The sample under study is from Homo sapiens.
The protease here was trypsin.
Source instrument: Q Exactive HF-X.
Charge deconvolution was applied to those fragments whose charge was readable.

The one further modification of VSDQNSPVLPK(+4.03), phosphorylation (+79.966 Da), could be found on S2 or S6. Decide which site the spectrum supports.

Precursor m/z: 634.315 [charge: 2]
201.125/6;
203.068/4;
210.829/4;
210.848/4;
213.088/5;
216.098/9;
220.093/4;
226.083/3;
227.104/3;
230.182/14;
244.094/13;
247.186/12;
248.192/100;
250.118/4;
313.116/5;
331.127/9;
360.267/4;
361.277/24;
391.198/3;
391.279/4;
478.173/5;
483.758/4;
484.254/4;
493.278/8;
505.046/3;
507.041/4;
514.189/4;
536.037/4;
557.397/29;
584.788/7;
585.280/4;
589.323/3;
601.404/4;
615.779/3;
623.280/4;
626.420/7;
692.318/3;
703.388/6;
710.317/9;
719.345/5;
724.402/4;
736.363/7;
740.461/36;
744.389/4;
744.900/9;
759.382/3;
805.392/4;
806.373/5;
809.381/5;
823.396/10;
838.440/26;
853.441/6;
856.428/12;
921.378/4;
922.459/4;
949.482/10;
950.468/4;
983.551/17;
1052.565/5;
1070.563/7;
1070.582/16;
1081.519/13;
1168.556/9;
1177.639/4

Site: S6. Peptide: VSDQNS(+79.97)PVLPK(+4.03). Looking at y8^2 at 483.758, y7 at 838.440 and y9 at 1081.519, the match is with S6, not with S2.

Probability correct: 99%
Fragment matches:
- 248.192: y2
- 740.461: y7-H3PO4
- 557.397: y5
- 838.440: y7
- 361.277: y3
- 983.551: y9-H3PO4
- 1070.582: y10-H3PO4
- 230.182: y2-H2O
- 1081.519: y9
- 244.094: int DQ
- 949.482: y8-NH3
- 1168.556: y10
- 216.098: int DQ-CO
- 710.317: b7-H3PO4
- 331.127: int SDQ
- 626.420: y6-H3PO4
- 584.788: y10^2
- 313.116: int SDQ-H2O
- 809.381: b8-H3PO4
- 478.173: int NS(+79.97)PV
- 922.459: b9-H3PO4
- 483.758: y8^2
- 203.068: int SD
- 724.402: y6